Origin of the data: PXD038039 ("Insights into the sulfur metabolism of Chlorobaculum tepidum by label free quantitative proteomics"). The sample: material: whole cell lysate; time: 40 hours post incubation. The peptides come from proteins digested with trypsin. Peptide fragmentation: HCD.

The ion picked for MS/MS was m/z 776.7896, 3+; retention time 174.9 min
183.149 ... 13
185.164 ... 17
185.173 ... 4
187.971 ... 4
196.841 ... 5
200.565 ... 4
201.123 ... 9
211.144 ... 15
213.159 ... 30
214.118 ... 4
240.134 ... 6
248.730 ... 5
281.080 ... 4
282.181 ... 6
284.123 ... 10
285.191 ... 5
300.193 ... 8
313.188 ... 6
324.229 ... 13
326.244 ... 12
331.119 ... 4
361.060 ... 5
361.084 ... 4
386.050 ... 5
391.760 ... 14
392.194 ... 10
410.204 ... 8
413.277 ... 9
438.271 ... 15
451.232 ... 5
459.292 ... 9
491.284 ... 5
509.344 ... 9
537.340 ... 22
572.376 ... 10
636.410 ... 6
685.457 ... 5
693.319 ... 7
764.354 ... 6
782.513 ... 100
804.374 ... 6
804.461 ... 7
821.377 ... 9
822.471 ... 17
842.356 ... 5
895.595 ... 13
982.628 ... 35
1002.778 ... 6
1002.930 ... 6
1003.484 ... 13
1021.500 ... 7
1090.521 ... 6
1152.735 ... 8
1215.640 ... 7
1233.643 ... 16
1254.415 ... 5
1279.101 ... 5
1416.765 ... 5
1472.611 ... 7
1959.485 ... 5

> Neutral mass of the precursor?
That works out to 2327.347 Da: (m/z − 1.00728) × 3.

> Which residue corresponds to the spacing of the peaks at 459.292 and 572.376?
The separation is 113.084, consistent with leucine or isoleucine (L/I) at residue mass 113.084.

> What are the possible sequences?
IVISPGPGTPADAGISIPLINVVK (prob. 0.99)

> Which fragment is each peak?
internal IP-28 183.149, a(2) 185.164, internal IS 201.123, internal IP 211.144, b(2) 213.159, internal NV 214.118, internal VIS-18 282.181, internal PAD 284.123, internal VIS 300.193, internal NVV 313.188, internal IPL 324.229, b(3) 326.244, y(7)^2 391.760, internal PGPGT 410.204, b(4) 413.277, internal PLIN 438.271, y(4) 459.292, internal PLINV 537.340, y(5) 572.376, internal PLINVV 636.410, y(6) 685.457, y(7) 782.513, b(9) 822.471, y(8) 895.595, y(9) 982.628, y(11) 1152.735, b(14)-18 1215.640, b(14) 1233.643

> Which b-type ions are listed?
b2, b3, b4, b9 and b14.

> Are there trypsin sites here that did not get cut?
No missed cleavages.